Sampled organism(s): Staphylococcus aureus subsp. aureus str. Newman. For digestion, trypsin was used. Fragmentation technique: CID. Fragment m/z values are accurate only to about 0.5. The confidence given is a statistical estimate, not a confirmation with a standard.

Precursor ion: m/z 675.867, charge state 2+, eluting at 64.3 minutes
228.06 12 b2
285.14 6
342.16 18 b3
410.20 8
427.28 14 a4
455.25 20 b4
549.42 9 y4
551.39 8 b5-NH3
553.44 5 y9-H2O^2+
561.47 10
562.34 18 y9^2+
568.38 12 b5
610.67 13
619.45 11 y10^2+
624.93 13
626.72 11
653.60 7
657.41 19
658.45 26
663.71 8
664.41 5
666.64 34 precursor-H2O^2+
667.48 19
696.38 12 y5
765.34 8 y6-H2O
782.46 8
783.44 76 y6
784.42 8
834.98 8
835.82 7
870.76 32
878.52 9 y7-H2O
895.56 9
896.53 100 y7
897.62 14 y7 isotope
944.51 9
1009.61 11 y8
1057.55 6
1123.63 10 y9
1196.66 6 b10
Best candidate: LNNIISFEQHK[+8.0142] (0.99)
Molecular formula: C54[13C]6H95N15[15N]2O18
Theoretical neutral mass: 1349.7183 Da
Share of listed intensity explained: 64%